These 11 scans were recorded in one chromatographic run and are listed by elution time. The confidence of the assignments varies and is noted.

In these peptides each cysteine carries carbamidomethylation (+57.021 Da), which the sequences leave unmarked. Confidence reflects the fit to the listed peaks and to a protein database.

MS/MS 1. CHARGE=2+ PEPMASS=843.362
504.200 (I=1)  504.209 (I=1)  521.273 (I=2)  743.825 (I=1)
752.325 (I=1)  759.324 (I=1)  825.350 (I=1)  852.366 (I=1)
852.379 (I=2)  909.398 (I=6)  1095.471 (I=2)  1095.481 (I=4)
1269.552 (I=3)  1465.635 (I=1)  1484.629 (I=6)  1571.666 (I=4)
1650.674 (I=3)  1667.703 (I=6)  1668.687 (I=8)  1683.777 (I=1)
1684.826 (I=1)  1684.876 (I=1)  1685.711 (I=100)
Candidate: NSSQSSWGTN(+0.98)DDMKK (90%)
Chemical formula: C67H104N20O29S | Monoisotopic mass: 1684.6999 Da | Measured neutral mass: 1684.709 Da
Assigned peaks: {"1685.711": "p+", "1484.629": "y13+", "909.398": "y8+", "1095.481": "y9+", "1571.666": "y14+", "1269.552": "y11+", "852.379": "y7+", "521.273": "y4+", "504.209": "b5+"}

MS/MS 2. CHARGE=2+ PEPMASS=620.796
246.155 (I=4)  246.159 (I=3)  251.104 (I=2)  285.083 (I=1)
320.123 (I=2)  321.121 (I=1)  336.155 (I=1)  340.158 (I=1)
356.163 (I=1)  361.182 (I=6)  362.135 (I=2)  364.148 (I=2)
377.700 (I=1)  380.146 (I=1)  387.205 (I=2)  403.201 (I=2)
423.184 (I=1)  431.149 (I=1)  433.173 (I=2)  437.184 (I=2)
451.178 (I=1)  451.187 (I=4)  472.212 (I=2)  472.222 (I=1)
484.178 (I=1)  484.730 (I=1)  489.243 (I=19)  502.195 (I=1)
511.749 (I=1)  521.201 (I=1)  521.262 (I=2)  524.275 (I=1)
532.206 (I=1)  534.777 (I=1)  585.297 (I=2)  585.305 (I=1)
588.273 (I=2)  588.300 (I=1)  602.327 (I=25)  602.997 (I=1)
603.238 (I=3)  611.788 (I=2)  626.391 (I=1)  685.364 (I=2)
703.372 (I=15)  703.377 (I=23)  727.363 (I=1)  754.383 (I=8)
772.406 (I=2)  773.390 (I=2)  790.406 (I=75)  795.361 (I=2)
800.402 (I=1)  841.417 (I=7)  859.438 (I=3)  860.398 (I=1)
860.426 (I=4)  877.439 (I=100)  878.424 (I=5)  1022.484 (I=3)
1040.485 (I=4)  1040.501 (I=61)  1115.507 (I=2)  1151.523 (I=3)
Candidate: AEYSSTLQN(+0.98)AR (98%)
Chemical formula: C51H81N15O21 | Monoisotopic mass: 1239.5731 Da | Measured neutral mass: 1239.577 Da
Assigned peaks: {"877.439": "y8+", "790.406": "y7+", "1040.501": "y9+", "602.327": "y5+", "489.243": "y4+", "703.372": "y6+", "361.182": "y3+", "246.155": "y2+", "859.438": "y8-H2O+", "1022.484": "y9-H2O+", "1151.523": "y10-H2O+", "364.148": "b3+", "362.135": "int. EYS-H2O", "773.390": "y7-NH3+", "251.104": "int. YS", "585.297": "y5-NH3+", "772.406": "y7-H2O+", "433.173": "b4-H2O+", "685.364": "y6-H2O+", "472.212": "y4-NH3+", "611.788": "p-H2O++", "511.749": "y9-H2O++", "380.146": "int. EYS", "336.155": "a3+", "423.184": "a4+", "860.398": "y8-NH3+", "451.178": "b4+"}

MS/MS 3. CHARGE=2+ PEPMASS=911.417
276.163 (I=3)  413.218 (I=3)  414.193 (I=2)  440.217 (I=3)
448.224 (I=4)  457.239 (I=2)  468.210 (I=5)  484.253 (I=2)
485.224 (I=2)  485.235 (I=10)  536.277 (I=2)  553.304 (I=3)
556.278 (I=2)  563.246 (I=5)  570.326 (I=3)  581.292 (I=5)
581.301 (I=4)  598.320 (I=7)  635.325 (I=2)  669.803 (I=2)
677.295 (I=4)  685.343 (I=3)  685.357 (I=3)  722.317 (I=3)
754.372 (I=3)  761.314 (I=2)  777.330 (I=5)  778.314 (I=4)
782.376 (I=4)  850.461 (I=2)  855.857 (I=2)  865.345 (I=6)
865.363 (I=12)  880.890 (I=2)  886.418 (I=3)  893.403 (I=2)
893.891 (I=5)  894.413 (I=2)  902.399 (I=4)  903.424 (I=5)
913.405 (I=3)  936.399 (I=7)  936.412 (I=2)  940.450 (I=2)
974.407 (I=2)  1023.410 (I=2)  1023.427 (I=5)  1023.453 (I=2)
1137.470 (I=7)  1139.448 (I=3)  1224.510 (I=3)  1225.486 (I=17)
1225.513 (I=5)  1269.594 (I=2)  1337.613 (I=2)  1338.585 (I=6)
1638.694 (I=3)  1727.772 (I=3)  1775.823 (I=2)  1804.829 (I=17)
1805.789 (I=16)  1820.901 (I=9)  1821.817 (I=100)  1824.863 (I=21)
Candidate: LAN(+0.98)NALSNSASTNDGDTR (70%); LANN(+0.98)ALSNSASTNDGDTR (25%)
Positional isomers that this scan does not fully resolve.
Measured neutral mass: 1820.819 Da
Assigned peaks (top candidate): {"1821.817": "p+", "865.363": "y8+", "485.235": "b5+", "936.399": "y9+", "598.320": "b6+", "1137.470": "y11+", "468.210": "b5-NH3+", "563.246": "y5+", "1023.427": "y10+", "581.292": "b6-NH3+", "1225.513": "y12+ isotope", "782.376": "b8-NH3+", "902.399": "p-H2O++", "677.295": "y6+", "570.326": "a6+", "1224.510": "y12+", "685.357": "b7+", "276.163": "y2+", "886.418": "b9+", "457.239": "a5+", "414.193": "b4+", "940.450": "b10-NH3+", "761.314": "y7-NH3+", "1337.613": "y13+"}

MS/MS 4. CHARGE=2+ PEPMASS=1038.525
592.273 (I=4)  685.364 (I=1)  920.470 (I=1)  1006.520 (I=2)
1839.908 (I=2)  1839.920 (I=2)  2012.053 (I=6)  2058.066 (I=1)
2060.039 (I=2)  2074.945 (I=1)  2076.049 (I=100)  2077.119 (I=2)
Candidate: HVVYSVTVNN(+0.98)KEIPNM(+15.99)SK (30%); HVVYSVTVN(+0.98)NKEIPNM(+15.99)SK (25%)
Positional isomers that this scan does not fully resolve.
Measured neutral mass: 2075.035 Da
Assigned peaks (top candidate): {"2076.049": "p+", "592.273": "y5+", "1006.520": "p-CH4SO++", "1839.920": "y16+", "920.470": "y16++", "685.364": "b6+"}

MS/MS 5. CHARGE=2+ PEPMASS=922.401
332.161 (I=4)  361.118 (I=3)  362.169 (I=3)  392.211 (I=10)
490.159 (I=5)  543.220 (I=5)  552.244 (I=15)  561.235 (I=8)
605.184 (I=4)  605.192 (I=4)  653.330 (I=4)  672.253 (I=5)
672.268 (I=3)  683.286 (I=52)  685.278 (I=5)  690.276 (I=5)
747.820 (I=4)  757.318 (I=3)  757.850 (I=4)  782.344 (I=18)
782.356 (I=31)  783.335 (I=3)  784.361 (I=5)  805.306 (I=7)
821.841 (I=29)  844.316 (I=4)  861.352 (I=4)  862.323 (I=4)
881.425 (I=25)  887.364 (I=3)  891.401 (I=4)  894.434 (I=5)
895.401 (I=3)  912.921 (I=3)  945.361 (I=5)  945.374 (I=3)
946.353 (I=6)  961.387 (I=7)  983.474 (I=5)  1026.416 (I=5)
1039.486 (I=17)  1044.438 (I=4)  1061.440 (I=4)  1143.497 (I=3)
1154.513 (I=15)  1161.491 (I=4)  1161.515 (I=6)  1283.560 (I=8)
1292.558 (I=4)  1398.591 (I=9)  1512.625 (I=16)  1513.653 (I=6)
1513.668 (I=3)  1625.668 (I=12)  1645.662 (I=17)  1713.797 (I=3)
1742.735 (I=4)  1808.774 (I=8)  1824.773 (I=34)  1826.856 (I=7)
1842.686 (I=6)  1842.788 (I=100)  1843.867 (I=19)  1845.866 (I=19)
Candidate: TVMNDQ(+0.98)DGTVVMCGSTK (99%)
Chemical formula: C72H122N20O30S3 | Monoisotopic mass: 1842.7798 Da | Measured neutral mass: 1842.787 Da
Assigned peaks: {"683.286": "y6+", "782.356": "y7+", "881.425": "y8+", "1039.486": "y10+", "1512.625": "y14+", "1154.513": "y11+", "552.244": "y5+", "1625.668": "y15-H2O+", "392.211": "y4+", "1398.591": "y13+", "1283.560": "y12+", "561.235": "b5+", "805.306": "b7+", "1161.515": "b11+", "946.353": "b9-NH3+", "543.220": "b5-H2O+", "490.159": "int. MNDQ(+0.98)", "945.361": "b9-H2O+", "690.276": "b6+", "862.323": "b8+", "844.316": "b8-H2O+", "1292.558": "b12+", "1742.735": "y16+", "747.820": "y14-H2O++", "1044.438": "b10-H2O+", "332.161": "b3+", "1143.497": "b11-H2O+", "361.118": "int. MND", "672.268": "b6-H2O+"}

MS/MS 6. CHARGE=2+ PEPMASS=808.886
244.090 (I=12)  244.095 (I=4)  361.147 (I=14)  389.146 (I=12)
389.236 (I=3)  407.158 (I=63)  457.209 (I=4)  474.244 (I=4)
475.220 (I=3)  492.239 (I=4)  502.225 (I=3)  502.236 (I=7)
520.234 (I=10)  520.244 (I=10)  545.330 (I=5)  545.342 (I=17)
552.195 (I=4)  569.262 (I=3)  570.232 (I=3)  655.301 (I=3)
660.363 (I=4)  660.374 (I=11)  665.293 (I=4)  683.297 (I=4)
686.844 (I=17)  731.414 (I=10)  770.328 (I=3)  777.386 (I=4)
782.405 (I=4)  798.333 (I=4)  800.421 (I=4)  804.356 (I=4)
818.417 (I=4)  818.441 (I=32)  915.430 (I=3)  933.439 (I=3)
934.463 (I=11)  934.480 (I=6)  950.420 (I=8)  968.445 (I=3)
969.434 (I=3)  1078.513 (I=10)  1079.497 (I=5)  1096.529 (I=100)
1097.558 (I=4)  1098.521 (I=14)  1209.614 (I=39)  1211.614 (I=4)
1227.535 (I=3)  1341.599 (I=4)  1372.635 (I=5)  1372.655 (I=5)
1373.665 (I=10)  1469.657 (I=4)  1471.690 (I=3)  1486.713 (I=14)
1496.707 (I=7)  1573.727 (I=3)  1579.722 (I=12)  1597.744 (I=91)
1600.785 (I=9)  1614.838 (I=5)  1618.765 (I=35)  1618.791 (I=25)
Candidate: ENYIYDSAN(+0.98)RLEK with an M+1 precursor (90%)
Chemical formula: C70H106N18O26 | Monoisotopic mass: 1614.7526 Da | Measured neutral mass: 1615.757 Da (M+1 peak)
Assigned peaks: {"1096.529": "y9+", "407.158": "b3+", "1209.614": "y10+", "818.441": "y7+", "545.342": "y4+", "686.844": "y11++", "1486.713": "y12+", "389.146": "b3-H2O+", "244.090": "b2+", "1373.665": "y11+ isotope", "520.244": "b4+", "731.414": "y6+", "1078.513": "y9-H2O+", "1079.497": "y9-NH3+", "1372.655": "y11+", "660.363": "y5+", "683.297": "b5+", "1469.657": "b12+", "665.293": "b5-H2O+", "798.333": "b6+", "800.421": "y7-H2O+", "502.225": "b4-H2O+", "1227.535": "b10+", "389.236": "y3+"}

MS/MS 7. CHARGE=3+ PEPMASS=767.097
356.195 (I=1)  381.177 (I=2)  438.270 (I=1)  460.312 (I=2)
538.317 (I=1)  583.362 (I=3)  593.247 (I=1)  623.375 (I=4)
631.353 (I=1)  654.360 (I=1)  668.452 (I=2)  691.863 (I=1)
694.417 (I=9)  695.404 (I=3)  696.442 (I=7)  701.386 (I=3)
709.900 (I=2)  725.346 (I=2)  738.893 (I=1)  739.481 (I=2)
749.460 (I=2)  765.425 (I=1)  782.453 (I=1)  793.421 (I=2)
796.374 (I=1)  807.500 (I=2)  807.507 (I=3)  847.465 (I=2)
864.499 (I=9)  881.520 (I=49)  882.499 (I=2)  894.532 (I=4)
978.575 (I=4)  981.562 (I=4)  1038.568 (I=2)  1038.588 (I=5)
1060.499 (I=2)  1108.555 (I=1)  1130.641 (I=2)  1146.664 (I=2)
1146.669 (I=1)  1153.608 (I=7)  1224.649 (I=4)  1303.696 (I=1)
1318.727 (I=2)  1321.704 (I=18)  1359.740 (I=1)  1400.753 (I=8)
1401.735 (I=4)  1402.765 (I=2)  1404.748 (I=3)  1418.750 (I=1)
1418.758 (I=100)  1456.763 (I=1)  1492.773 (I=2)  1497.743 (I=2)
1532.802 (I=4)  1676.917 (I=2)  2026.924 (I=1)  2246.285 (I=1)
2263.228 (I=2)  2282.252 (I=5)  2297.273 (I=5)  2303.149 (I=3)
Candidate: VKVQQIANPPADGSSIAYTLVK (75%)
Measured neutral mass: 2298.269 Da
Assigned peaks: {"881.520": "b8+", "1321.704": "y13+", "694.417": "y6+", "864.499": "b8-NH3+", "1400.753": "y14-H2O+", "1153.608": "y11+", "696.442": "b6+", "1038.588": "y10+", "623.375": "y5+", "894.532": "y8+", "1224.649": "y12+", "1532.802": "y15+", "978.575": "b9+", "1401.735": "y14-NH3+", "981.562": "y9+", "583.362": "b5+", "1146.664": "b11+", "381.177": "int. PPAD", "807.500": "y7+", "1492.773": "b15+", "1318.727": "b13+", "749.460": "b7-H2O+", "460.312": "y4+", "1676.917": "b17+", "793.421": "y16-H2O++", "631.353": "b12++", "356.195": "int. VQQ", "1303.696": "y13-H2O+", "538.317": "b10++", "1418.750": "y14+", "438.270": "b4-NH3+"}

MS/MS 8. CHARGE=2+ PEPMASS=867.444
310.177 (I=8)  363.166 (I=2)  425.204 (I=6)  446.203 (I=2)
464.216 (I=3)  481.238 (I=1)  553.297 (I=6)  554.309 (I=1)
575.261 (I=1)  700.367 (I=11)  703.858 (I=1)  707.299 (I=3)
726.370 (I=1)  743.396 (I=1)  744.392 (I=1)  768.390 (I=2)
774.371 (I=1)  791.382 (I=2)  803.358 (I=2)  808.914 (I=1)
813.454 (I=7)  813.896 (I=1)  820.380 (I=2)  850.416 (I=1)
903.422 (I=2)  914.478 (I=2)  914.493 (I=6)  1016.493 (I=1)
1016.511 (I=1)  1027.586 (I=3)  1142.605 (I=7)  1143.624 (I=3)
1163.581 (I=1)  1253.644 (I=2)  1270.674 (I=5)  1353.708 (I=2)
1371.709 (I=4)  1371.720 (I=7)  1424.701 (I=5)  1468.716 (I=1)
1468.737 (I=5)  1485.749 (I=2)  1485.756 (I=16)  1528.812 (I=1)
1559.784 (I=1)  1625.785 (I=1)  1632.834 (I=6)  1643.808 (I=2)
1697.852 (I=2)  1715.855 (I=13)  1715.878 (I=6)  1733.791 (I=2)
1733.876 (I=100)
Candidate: TFNTQDLTLFKDYK (99%)
Chemical formula: C80H120N18O25 | Monoisotopic mass: 1732.8672 Da | Measured neutral mass: 1732.873 Da | Peptide ends: one end was not made by the enzyme
Assigned peaks: {"1733.876": "p+", "1485.756": "y12+", "700.367": "y5+", "310.177": "y2+", "813.454": "y6+", "1142.605": "y9+", "1371.720": "y11+", "425.204": "y3+", "914.493": "y7+", "1632.834": "y13+", "553.297": "y4+", "1270.674": "y10+", "1468.737": "y12-NH3+", "1424.701": "b12+", "464.216": "b4+", "1027.586": "y8+", "707.299": "b6+", "803.358": "b7-NH3+", "363.166": "b3+", "1253.644": "y10-NH3+", "903.422": "b8-H2O+", "1353.708": "y11-H2O+", "446.203": "b4-H2O+", "820.380": "b7+", "743.396": "y12++", "1163.581": "b10-H2O+", "1016.511": "b9-H2O+", "703.858": "b12-H2O++"}

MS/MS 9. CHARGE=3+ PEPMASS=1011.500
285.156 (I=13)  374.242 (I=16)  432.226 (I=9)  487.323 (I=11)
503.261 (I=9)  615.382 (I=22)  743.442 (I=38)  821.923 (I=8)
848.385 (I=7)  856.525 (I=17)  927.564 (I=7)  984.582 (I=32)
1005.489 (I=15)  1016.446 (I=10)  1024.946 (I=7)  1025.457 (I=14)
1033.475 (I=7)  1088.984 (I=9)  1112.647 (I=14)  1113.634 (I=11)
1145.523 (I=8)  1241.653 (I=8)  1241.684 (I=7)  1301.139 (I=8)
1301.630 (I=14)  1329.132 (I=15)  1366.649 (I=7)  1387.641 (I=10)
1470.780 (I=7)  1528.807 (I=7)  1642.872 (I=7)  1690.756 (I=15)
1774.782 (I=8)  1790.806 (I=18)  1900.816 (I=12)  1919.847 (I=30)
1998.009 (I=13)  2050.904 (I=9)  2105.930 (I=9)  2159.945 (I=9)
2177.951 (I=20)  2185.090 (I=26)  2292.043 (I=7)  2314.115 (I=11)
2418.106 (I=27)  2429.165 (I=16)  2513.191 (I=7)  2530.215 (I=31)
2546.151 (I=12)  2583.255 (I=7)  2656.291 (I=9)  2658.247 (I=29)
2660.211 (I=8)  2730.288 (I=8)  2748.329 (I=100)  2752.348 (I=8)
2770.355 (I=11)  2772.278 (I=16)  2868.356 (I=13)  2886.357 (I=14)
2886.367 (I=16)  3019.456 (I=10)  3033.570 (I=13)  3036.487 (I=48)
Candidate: NGIFATNEWKNDN(+0.98)GQTEQGALQQLNIK (60%); NGIFATNEWKNDNGQ(+0.98)TEQGALQQLNIK (30%)
Positional isomers that this scan does not fully resolve.
Measured neutral mass: 3031.478 Da
Assigned peaks (top candidate): {"2748.329": "y24+", "743.442": "y6+", "984.582": "y9+", "2530.215": "y22+", "2418.106": "b22+", "615.382": "y5+", "856.525": "y7+", "374.242": "y3+", "2886.367": "b26+", "2429.165": "y21+", "1005.489": "p-H2O+++", "1690.756": "b15+", "1112.647": "y10+", "1301.630": "y23++ isotope", "1025.457": "b18++ isotope", "285.156": "b3+", "2868.356": "b26-H2O+", "2546.151": "b23+", "487.323": "y4+", "1016.446": "b9-NH3+", "503.261": "b5+", "432.226": "b4+", "2159.945": "b20-NH3+", "2105.930": "b19+", "1088.984": "b20++", "1145.523": "b21++", "821.923": "y15++", "1774.782": "b16-NH3+", "2730.288": "y24-H2O+", "1301.139": "y23++", "927.564": "y8+", "1470.780": "y13+", "2583.255": "y23-H2O+", "2513.191": "y22-NH3+", "1033.475": "b9+", "1024.946": "b18++", "1241.684": "y11+"}

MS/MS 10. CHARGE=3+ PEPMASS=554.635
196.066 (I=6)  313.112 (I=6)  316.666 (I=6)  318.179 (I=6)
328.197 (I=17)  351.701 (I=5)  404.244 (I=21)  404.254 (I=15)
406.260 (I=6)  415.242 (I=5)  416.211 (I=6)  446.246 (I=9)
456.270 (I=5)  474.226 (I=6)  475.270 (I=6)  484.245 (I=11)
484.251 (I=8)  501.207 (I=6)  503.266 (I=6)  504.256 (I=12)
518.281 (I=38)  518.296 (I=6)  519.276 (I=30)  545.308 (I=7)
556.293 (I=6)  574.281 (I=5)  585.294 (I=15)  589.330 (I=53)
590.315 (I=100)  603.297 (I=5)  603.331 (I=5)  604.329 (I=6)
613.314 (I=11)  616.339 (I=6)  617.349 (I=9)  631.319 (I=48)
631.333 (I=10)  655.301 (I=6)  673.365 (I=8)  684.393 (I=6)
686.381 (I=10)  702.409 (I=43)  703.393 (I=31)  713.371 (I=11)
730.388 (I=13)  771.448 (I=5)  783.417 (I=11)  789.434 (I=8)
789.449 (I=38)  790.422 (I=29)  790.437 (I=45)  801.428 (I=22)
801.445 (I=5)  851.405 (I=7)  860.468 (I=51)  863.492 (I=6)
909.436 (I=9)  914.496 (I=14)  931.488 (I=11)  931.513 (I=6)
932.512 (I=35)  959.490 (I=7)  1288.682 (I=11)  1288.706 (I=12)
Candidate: GGAGLQFVAASIAN(+0.98)SGLK (90%); GGAGLQFVAASIANSGLK with an M+1 precursor (5%)
A deamidated peptide is hard to tell from a heavier isotope of the unmodified one.
Chemical formula: C73H120N20O24 | Monoisotopic mass: 1660.8784 Da | Measured neutral mass: 1660.883 Da
Assigned peaks (top candidate): {"590.315": "y6+", "631.319": "b7+", "790.437": "y8+", "932.512": "y10+", "703.393": "y7+", "519.276": "y5+", "801.428": "b9+", "404.254": "y4+", "914.496": "y10-H2O+", "730.388": "b8+", "1288.682": "y13-H2O+", "613.314": "b7-H2O+", "713.371": "b8-NH3+", "783.417": "b9-H2O+", "686.381": "y7-NH3+", "484.251": "b6+", "959.490": "b11+", "318.179": "int. FVA"}

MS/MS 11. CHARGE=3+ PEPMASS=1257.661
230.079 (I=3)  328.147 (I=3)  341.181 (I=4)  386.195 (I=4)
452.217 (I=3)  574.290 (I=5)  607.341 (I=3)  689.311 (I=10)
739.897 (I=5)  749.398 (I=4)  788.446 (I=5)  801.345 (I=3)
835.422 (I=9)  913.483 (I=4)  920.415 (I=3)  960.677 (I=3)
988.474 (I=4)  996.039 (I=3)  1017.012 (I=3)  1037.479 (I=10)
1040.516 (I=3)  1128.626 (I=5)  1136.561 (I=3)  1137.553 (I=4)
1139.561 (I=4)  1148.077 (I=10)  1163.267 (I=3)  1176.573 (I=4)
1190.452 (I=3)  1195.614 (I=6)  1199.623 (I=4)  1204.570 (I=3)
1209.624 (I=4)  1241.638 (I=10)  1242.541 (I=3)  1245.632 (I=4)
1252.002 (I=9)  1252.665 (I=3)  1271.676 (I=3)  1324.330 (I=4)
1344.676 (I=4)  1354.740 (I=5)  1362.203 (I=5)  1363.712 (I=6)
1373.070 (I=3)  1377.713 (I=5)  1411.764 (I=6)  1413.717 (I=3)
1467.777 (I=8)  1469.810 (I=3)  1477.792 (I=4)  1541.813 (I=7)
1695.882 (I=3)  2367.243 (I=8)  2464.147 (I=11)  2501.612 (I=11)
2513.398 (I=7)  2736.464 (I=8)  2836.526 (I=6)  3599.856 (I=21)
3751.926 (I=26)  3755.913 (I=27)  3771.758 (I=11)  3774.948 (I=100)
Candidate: AVNTSTDFVIQLDNAIKN(+0.98)SYVVKIVSDSGETVNTK (45%); AVNTSTDFVIQLDN(+0.98)AIKNSYVVKIVSDSGETVNTK (40%)
Positional isomers that this scan does not fully resolve.
Measured neutral mass: 3769.961 Da
Assigned peaks (top candidate): {"1037.479": "y10+", "1148.077": "b21++", "1241.638": "y23++", "689.311": "b7+", "835.422": "y8+", "2367.243": "y22+", "1541.813": "y28++", "2836.526": "y26+", "1362.203": "y25++", "1377.713": "y13+", "574.290": "b6+", "788.446": "y15++", "913.483": "y17++", "1139.561": "b21-NH3++", "1176.573": "b11+", "1017.012": "b19++", "1252.665": "b23-H2O++", "1136.561": "y11+", "1271.676": "b12-H2O+"}

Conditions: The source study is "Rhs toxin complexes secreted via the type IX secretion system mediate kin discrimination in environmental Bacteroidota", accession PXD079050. Source organism: Chryseobacterium nematophagum. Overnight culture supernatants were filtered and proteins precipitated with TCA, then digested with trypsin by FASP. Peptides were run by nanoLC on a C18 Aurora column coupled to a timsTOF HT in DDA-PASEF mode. Experimental condition: material: culture supernatant (secreted proteins); genotype: wild type; time: overnight culture; extract: TCA precipitation. The protein sample was treated with trypsin for digestion. Instrument for these spectra: timsTOF HT.